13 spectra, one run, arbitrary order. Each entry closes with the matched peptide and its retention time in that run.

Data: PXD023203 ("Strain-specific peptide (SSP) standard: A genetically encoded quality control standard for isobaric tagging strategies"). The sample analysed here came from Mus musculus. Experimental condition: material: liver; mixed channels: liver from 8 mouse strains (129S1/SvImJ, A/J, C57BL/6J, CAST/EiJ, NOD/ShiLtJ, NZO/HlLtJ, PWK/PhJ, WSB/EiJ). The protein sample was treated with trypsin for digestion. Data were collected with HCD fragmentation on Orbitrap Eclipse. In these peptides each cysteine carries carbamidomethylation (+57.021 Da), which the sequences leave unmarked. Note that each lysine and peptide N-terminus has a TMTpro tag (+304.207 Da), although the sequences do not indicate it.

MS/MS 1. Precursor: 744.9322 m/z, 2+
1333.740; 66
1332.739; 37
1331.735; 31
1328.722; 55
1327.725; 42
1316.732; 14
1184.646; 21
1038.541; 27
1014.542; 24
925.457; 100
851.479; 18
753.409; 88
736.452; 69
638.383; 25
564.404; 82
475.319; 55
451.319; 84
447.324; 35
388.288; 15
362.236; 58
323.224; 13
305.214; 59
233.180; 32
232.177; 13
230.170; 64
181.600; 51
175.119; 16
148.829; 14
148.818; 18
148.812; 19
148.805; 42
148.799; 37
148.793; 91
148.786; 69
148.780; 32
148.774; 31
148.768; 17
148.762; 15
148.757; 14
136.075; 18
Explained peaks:
ion	m/z
y1+	451.319
y2+	564.404
y4+	736.452
y5+	851.479
y6+	1014.542
b1+	362.236
b2+	475.319
b3+	638.383
b4+	753.409
b6+	925.457
b7+	1038.541
a2+	447.324
imm(Y)	136.075
tag ion	305.214
ID: GIYDGDLK (0.99)
Eluted at 63.3 min

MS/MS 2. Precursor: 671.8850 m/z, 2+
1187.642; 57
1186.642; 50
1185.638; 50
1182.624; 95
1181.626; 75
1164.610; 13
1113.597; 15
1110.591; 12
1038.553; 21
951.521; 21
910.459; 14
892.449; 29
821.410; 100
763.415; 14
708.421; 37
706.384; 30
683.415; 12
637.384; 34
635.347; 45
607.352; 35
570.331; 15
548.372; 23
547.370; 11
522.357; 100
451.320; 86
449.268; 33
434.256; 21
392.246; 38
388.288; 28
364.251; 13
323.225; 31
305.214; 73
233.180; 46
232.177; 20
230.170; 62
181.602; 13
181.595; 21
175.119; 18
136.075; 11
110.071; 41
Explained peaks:
ion	m/z
y1+	451.320
y2+	522.357
y3+	637.384
y4+	708.421
y6+	951.521
b1+	392.246
b2+	449.268
b3+	635.347
b4+	706.384
b5+	821.410
b6+	892.449
a1+	364.251
a3+	607.352
tag ion	305.214
ID: SGWADAK (0.99)
Eluted at 37.9 min

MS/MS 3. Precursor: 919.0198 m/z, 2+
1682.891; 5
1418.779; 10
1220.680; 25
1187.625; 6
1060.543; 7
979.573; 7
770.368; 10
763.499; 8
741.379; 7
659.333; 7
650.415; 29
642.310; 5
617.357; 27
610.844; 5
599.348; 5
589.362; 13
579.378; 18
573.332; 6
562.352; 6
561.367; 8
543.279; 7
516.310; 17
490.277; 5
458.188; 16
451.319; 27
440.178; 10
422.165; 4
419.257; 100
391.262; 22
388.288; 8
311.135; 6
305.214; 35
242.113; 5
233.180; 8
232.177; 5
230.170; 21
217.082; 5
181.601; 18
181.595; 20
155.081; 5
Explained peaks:
ion	m/z
y1+	451.319
y2+	579.378
y3+	650.415
y4+	763.499
y6+	979.573
y9+	1220.680
y9++	610.844
y11+	1418.779
b1+	419.257
b2+	516.310
b3+	617.357
b9+	1187.625
y2-H2O+	561.367
y2-NH3+	562.352
b3-H2O+	599.348
a1+	391.262
a3+	589.362
int(PG)	155.081
int(SE)	217.082
int(PGS)	242.113
int(PGSSE)	458.188
tag ion	305.214
ID: NPTPGSSELAQK (0.99)
Eluted at 39.9 min

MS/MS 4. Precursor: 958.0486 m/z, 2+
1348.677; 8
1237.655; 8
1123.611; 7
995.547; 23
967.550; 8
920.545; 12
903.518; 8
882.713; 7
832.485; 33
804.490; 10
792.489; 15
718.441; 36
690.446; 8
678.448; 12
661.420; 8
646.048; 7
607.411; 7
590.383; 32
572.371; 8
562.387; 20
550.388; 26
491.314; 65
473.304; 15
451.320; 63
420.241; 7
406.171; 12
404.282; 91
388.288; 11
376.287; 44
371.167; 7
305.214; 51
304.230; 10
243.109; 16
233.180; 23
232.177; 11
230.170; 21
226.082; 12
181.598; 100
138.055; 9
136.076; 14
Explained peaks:
ion	m/z
y1+	451.320
y2+	550.388
y3+	678.448
y4+	792.489
y5+	920.545
b1+	404.282
b2+	491.314
b3+	590.383
b4+	718.441
b5+	832.485
b6+	995.547
b7+	1123.611
b8+	1237.655
y3-NH3+	661.420
y5-NH3+	903.518
b2-H2O+	473.304
b3-H2O+	572.371
b9-NH3+	1348.677
a1+	376.287
a3+	562.387
a4+	690.446
a5+	804.490
a6+	967.550
int(QN)	243.109
int(QNQ)	371.167
int(QNY)	406.171
imm(Y)	136.076
tag ion	305.214
ID: VSVQNYQNQVK (0.99)
Eluted at 52.9 min

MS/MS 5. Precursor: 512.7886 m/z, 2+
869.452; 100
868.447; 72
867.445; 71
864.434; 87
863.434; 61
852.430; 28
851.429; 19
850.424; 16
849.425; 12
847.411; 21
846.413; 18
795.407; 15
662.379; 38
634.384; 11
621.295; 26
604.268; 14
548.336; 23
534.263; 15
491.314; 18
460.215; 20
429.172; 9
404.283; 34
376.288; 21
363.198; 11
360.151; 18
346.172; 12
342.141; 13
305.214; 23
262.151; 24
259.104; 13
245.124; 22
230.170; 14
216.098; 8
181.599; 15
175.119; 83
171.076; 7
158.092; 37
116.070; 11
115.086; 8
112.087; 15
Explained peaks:
ion	m/z
y1+	175.119
y2+	262.151
y3+	363.198
y5+	534.263
y6+	621.295
b1+	404.283
b2+	491.314
b3+	548.336
b4+	662.379
y1-NH3+	158.092
y2-NH3+	245.124
y3-NH3+	346.172
y4-NH3+	460.215
y6-NH3+	604.268
a1+	376.288
a4+	634.384
int(SGN)	259.104
int(SGNT)	360.151
imm(R-NH3)	112.087
tag ion	305.214
ID: VSGNTSR (0.99)
Eluted at 4.7 min

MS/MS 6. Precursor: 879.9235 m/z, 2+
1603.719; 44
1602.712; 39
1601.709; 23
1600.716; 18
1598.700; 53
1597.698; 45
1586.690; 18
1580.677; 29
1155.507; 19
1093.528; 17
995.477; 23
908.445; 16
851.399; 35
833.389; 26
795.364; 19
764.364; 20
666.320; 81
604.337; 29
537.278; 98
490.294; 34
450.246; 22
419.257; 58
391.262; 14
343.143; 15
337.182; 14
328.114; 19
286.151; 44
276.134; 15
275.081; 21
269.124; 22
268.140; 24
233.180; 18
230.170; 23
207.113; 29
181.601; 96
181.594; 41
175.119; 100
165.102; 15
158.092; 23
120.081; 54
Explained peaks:
ion	m/z
y1+	175.119
y3+	450.246
y4+	537.278
y5+	666.320
y6+	795.364
y7+	908.445
y8+	995.477
y9+	1155.507
b1+	419.257
b2+	490.294
b3+	604.337
b4+	764.364
b5+	851.399
b7+	1093.528
y1-NH3+	158.092
y2-NH3+	286.151
b5-H2O+	833.389
a1+	391.262
int(NC)	275.081
int(FQ)	276.134
imm(F)	120.081
ID: NANCSIEESFQR (0.99)
Eluted at 38.6 min

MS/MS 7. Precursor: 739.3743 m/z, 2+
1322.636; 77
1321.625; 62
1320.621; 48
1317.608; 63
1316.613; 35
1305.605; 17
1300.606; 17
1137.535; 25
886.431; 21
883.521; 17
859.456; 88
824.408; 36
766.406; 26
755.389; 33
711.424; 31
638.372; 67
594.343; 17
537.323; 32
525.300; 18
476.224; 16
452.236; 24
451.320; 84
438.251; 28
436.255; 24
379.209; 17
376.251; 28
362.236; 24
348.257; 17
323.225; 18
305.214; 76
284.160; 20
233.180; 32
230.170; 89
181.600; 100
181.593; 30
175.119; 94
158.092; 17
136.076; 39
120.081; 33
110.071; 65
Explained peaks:
ion	m/z
y1+	175.119
y3+	379.209
y7+	824.408
b1+	362.236
b2+	525.300
b4+	755.389
b5+	886.431
y1-NH3+	158.092
y4-NH3+	476.224
imm(F)	120.081
imm(Y)	136.076
tag ion	305.214
ID: GYETMVNFGR (0.99)
Eluted at 70.9 min

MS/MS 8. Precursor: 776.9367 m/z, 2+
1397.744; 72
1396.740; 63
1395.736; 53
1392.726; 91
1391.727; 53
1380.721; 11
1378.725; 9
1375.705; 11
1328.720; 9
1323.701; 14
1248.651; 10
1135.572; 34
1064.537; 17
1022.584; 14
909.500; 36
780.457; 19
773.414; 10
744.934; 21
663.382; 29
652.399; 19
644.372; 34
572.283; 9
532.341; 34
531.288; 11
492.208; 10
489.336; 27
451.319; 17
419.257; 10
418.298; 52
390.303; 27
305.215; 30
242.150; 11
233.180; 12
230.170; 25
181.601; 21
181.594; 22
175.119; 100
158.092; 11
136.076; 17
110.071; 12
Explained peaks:
ion	m/z
y1+	175.119
y4+	531.288
y5+	644.372
y6+	773.414
y8+	1064.537
y9+	1135.572
b1+	418.298
b2+	489.336
b3+	652.399
b4+	780.457
b5+	909.500
b6+	1022.584
y1-NH3+	158.092
a1+	390.303
int(AYQE)	492.208
imm(Y)	136.076
tag ion	305.215
ID: LAYQELQIDR (0.99)
Eluted at 80.1 min

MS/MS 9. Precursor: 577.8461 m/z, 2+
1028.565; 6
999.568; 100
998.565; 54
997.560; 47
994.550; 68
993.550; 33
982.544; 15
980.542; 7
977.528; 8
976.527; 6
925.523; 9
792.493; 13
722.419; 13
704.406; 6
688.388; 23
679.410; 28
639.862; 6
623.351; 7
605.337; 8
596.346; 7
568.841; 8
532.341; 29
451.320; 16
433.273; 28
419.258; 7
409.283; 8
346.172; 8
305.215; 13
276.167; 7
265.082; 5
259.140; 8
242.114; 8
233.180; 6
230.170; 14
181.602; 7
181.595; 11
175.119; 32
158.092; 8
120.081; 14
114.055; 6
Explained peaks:
ion	m/z
y1+	175.119
y2+	276.167
y5+	623.351
y6+	722.419
b1+	433.273
b2+	532.341
b3+	679.410
b4+	792.493
y1-NH3+	158.092
y2-NH3+	259.140
y3-NH3+	346.172
y5-H2O+	605.337
y6-H2O+	704.406
precursor-H2O++	568.841
imm(F)	120.081
tag ion	305.215
ID: QVFLSTR (0.99)
Eluted at 46.2 min

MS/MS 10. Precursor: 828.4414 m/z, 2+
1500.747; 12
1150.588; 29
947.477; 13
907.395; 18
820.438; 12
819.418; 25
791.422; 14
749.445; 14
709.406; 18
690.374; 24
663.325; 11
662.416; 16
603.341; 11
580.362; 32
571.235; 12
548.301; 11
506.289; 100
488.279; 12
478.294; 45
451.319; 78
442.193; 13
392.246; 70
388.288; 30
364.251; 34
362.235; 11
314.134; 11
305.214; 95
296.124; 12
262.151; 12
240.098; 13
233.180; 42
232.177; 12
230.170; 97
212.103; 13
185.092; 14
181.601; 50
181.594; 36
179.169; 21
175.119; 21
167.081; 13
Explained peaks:
ion	m/z
y1+	451.319
y2+	580.362
y3+	709.406
y7+	1150.588
b1+	392.246
b2+	506.289
b3+	603.341
b4+	690.374
b5+	819.418
b6+	947.477
y4-NH3+	820.438
b2-H2O+	488.279
a1+	364.251
a2+	478.294
a5+	791.422
int(PS-H2O)	167.081
int(PS)	185.092
int(NP)	212.103
int(PSE-H2O)	296.124
int(PSE)	314.134
int(PSEQ)	442.193
int(PSEQE)	571.235
tag ion	305.214
ID: SNPSEQEEK (0.99)
Eluted at 10.6 min

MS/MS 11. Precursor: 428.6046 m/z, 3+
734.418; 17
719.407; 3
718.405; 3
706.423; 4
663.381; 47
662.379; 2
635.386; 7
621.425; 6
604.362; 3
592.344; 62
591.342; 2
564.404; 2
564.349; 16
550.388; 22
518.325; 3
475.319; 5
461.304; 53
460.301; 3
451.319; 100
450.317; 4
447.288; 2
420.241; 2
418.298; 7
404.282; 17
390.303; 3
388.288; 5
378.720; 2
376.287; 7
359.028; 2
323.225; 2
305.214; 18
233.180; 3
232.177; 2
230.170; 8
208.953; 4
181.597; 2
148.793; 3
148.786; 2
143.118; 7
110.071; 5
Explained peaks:
ion	m/z
y1+	451.319
y2+	550.388
y3+	621.425
b1+	404.282
b2+	461.304
b3+	592.344
b4+	663.381
b5+	734.418
a1+	376.287
a3+	564.349
a4+	635.386
a5+	706.423
tag ion	305.214
ID: VGMAAVK (0.99)
Eluted at 55.3 min

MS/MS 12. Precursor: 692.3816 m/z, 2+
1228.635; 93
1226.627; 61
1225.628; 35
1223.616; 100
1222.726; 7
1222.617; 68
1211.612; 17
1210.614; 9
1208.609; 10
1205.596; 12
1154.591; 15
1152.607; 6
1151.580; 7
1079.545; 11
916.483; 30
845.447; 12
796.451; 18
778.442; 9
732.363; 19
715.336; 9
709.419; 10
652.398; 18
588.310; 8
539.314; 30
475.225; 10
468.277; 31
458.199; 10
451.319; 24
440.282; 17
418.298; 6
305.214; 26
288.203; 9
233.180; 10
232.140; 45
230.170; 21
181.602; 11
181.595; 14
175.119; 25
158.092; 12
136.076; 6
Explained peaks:
ion	m/z
y1+	175.119
y2+	232.140
y4+	475.225
y5+	588.310
y7+	732.363
y8+	845.447
y9+	916.483
b1+	468.277
b2+	539.314
b3+	652.398
b4+	709.419
b5+	796.451
y1-NH3+	158.092
y4-NH3+	458.199
y7-NH3+	715.336
b5-H2O+	778.442
a1+	440.282
imm(Y)	136.076
tag ion	305.214
ID: YAIGSLNEGR (0.99)
Eluted at 47.9 min

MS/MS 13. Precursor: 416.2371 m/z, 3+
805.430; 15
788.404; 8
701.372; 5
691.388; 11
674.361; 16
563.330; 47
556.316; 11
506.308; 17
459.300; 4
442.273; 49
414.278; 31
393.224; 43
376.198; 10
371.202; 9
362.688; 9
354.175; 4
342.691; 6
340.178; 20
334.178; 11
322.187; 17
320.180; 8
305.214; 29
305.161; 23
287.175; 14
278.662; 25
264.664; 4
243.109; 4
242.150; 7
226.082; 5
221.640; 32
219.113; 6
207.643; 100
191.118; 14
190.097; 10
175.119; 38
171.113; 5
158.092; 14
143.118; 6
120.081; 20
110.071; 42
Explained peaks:
ion	m/z
y1+	175.119
y2+	322.187
y3+	393.224
y4+	506.308
y5+	563.330
y6+	691.388
y7+	805.430
b1+	442.273
b1++	221.640
b2+	556.316
b2++	278.662
b3++	342.691
b4++	371.202
y1-NH3+	158.092
y2-NH3+	305.161
y3-NH3+	376.198
y6-NH3+	674.361
y7-NH3+	788.404
b3-NH3++	334.178
b4-NH3++	362.688
a1+	414.278
int(GL-CO)	143.118
int(GL)	171.113
int(AF-CO)	191.118
int(AF)	219.113
int(GLA)	242.150
int(NQ)	243.109
imm(H)	110.071
imm(F)	120.081
tag ion	305.214
ID: HNQGLAFR (0.99)
Eluted at 15.8 min